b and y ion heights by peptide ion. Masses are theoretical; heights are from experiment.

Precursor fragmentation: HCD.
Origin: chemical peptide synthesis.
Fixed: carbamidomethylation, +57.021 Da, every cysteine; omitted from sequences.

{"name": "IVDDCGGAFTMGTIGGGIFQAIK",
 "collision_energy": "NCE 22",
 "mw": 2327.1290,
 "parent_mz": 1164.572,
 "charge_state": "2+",
 "peak_list": {"890.509": [100.0, "y9"], "1161.663": [93.0, "y12"], "1393.751": [80.0, "y14"], "1540.819": [70.0, "y15"], "1292.703": [55.0, "y13"], "935.393": [39.0, "b9"], "1167.481": [34.0, "b11"], "1003.594": [31.0, "y10"], "1058.495": [27.0, "y21(2+)"], "606.361": [26.0, "y5"], "1438.634": [26.0, "b14"], "788.324": [20.0, "b8"], "331.234": [18.0, "y3"], "833.488": [18.0, "y8"], "1104.641": [18.0, "y11"], "943.469": [16.0, "y19(2+)"], "1036.440": [16.0, "b10"], "260.197": [15.0, "y2"], "459.293": [15.0, "y4"], "1668.878": [14.0, "y17"], "1725.899": [14.0, "y18"], "776.466": [12.0, "y7"], "1611.856": [12.0, "y16"], "1325.550": [11.0, "b13"], "603.244": [9.0, "b5"], "1552.677": [9.0, "b16"]}}

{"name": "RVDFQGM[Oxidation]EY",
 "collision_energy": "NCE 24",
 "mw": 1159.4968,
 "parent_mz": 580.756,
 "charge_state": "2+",
 "peak_list": {"850.388": [100.0, "b7"], "646.331": [87.0, "b5"], "979.430": [82.0, "b8"], "182.081": [52.0, "y1"], "703.352": [48.0, "b6"], "490.219": [45.0, "b8(2+)"], "425.697": [39.0, "b7(2+)"], "311.124": [29.0, "y2"], "518.272": [20.0, "b4"], "515.181": [19.0, "y4"], "371.204": [15.0, "b3"], "352.180": [12.0, "b6(2+)"], "458.159": [9.0, "y3"], "256.177": [7.0, "b2"], "643.239": [6.0, "y5"], "790.308": [5.0, "y6"], "323.669": [2.0, "b5(2+)"], "905.335": [2.0, "y7"]}}

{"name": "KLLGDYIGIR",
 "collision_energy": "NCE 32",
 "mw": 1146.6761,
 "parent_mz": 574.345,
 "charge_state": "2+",
 "peak_list": {"906.504": [100.0, "y8"], "793.420": [55.0, "y7"], "1019.588": [44.0, "y9"], "621.372": [28.0, "y5"], "175.119": [12.0, "y1"], "242.186": [11.0, "b2"], "736.399": [9.0, "y6"], "355.270": [8.0, "b3"], "345.224": [7.0, "y3"], "458.309": [5.0, "y4"], "527.319": [4.0, "b5"], "412.292": [2.0, "b4"], "510.298": [1.0, "y9(2+)"], "690.382": [1.0, "b6"], "803.466": [1.0, "b7"], "860.488": [1.0, "b8"]}}

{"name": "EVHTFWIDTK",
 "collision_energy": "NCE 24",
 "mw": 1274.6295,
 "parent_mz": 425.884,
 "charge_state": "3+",
 "peak_list": {"476.271": [100.0, "y4"], "248.160": [90.9, "y2"], "363.187": [88.3, "y3"], "662.351": [24.7, "y5"], "147.113": [19.5, "y1"], "800.373": [13.0, "b6"], "238.639": [10.4, "y4(2+)"], "614.293": [9.1, "b5"], "467.225": [7.8, "b4"], "229.118": [6.5, "b2"], "366.177": [6.5, "b3"], "524.267": [5.2, "y8(2+)"], "331.679": [3.9, "y5(2+)"], "573.801": [1.3, "y9(2+)"]}}

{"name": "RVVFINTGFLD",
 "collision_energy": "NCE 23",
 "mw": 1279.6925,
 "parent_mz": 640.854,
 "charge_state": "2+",
 "peak_list": {"1034.578": [100.0, "b9"], "247.129": [56.0, "y2"], "517.793": [44.0, "b9(2+)"], "887.510": [42.0, "b8"], "574.335": [19.0, "b10(2+)"], "615.398": [19.0, "b5"], "444.259": [17.0, "b8(2+)"], "729.441": [11.0, "b6"], "355.245": [9.0, "b3"], "830.488": [8.0, "b7"], "666.309": [7.0, "y6"], "502.314": [6.0, "b4"], "552.266": [6.0, "y5"], "394.197": [5.0, "y3"], "415.748": [3.0, "b7(2+)"], "451.219": [3.0, "y4"], "256.177": [2.0, "b2"], "779.393": [2.0, "y7"], "926.462": [2.0, "y8"], "134.045": [1.0, "y1"], "1147.662": [1.0, "b10"]}}

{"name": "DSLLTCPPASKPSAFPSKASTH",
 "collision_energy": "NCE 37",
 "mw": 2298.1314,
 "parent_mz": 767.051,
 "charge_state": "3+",
 "peak_list": {"156.077": [100.0, "y1"], "805.420": [56.0, "y16(2+)"], "727.373": [40.0, "y7"], "316.150": [37.0, "b3"], "1129.564": [34.0, "y11"], "203.066": [20.0, "b2"], "257.124": [18.0, "y2"], "344.156": [16.0, "y3"], "756.894": [12.0, "y15(2+)"], "429.234": [9.0, "b4"], "874.442": [9.0, "y8"], "543.289": [7.0, "y5"], "364.190": [6.0, "y7(2+)"], "630.321": [6.0, "y6"], "530.282": [5.0, "b5"], "885.436": [5.0, "y17(2+)"], "992.501": [4.0, "y19(2+)"], "1032.511": [4.0, "y10"], "565.285": [3.0, "y11(2+)"], "935.959": [3.0, "y18(2+)"], "1257.659": [3.0, "y12"], "629.333": [2.0, "y12(2+)"], "672.849": [2.0, "y13(2+)"], "1344.691": [2.0, "y13"]}}

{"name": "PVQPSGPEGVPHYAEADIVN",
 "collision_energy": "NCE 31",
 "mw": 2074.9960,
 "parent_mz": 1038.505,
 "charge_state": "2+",
 "peak_list": {"325.187": [100.0, "b3"], "197.128": [40.0, "b2"], "866.402": [28.0, "b17(2+)"], "1128.532": [18.0, "y10"], "948.479": [13.0, "b10"], "232.129": [10.0, "y2"], "1751.823": [8.0, "y17"], "922.944": [7.0, "b18(2+)"], "133.061": [6.0, "y1"], "509.272": [5.0, "b5"], "566.293": [5.0, "b6"], "940.445": [5.0, "y18(2+)"], "773.370": [4.0, "b15(2+)"], "673.330": [3.0, "b13(2+)"], "708.849": [3.0, "b14(2+)"], "792.389": [3.0, "b8"], "849.410": [3.0, "b9"], "1182.590": [3.0, "b12"], "1345.654": [3.0, "b13"], "1567.739": [3.0, "y15"], "422.240": [2.0, "b4"], "707.336": [2.0, "y13(2+)"], "808.889": [2.0, "b16(2+)"], "876.415": [2.0, "y17(2+)"], "972.479": [2.0, "b19(2+)"], "1284.622": [2.0, "y12"], "1510.717": [2.0, "y14"], "591.799": [1.0, "b12(2+)"]}}

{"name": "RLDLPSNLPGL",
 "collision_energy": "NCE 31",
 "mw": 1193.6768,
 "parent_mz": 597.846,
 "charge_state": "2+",
 "peak_list": {"286.176": [100.0, "y3"], "909.515": [76.0, "b8"], "796.431": [47.0, "b7"], "498.303": [14.0, "b4"], "385.219": [10.0, "b3"], "399.260": [4.0, "y4"], "455.261": [3.0, "b8(2+)"], "682.388": [3.0, "b6"], "1063.589": [3.0, "b10"], "189.123": [2.0, "y2"], "298.182": [1.0, "b5(2+)"]}}

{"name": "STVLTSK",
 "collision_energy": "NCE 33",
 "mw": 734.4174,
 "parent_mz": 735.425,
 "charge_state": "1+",
 "peak_list": {"335.193": [100.0, "y3"], "288.155": [67.6, "b3"], "448.277": [57.4, "y4"], "234.145": [51.5, "y2"], "401.239": [26.5, "b4"], "189.087": [25.0, "b2"], "147.113": [23.5, "y1"], "502.287": [17.7, "b5"], "547.345": [16.2, "y5"], "648.393": [2.9, "y6"]}}

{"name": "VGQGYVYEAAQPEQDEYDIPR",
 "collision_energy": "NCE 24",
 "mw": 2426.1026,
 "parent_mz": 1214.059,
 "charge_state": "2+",
 "peak_list": {"1261.570": [100.0, "y10"], "1166.548": [41.0, "b11"], "272.172": [35.0, "y2"], "1389.628": [17.0, "y11"], "1038.489": [16.0, "b10"], "604.309": [15.0, "b6"], "1460.665": [15.0, "y12"], "1531.702": [13.0, "y13"], "385.256": [12.0, "y3"], "1263.600": [12.0, "b12"], "967.452": [11.0, "b9"], "505.241": [10.0, "b5"], "896.415": [10.0, "b8"], "1823.808": [10.0, "y15"], "1660.745": [7.0, "y14"], "767.372": [6.0, "b7"], "500.283": [5.0, "y4"], "663.346": [5.0, "y5"], "792.389": [5.0, "y6"], "907.416": [5.0, "y7"], "1035.474": [4.0, "y8"], "285.156": [3.0, "b3"], "1164.517": [3.0, "y9"], "1922.877": [3.0, "y16"], "175.119": [2.0, "y1"], "342.177": [1.0, "b4"], "1071.984": [1.0, "y18(2+)"], "1136.014": [1.0, "y19(2+)"]}}

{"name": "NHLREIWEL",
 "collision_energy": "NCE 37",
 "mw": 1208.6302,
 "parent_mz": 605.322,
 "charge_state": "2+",
 "peak_list": {"763.421": [100.0, "b6"], "650.337": [91.0, "b5"], "958.536": [78.0, "y7"], "252.109": [76.0, "b2"], "325.672": [63.0, "b5(2+)"], "949.500": [59.0, "b7"], "132.102": [43.0, "y1"], "845.452": [43.0, "y6"], "382.214": [36.0, "b6(2+)"], "1078.543": [25.0, "b8"], "365.193": [23.0, "b3"], "521.294": [19.0, "b4"], "539.775": [14.0, "b8(2+)"], "261.151": [11.0, "b4(2+)"], "475.254": [10.0, "b7(2+)"]}}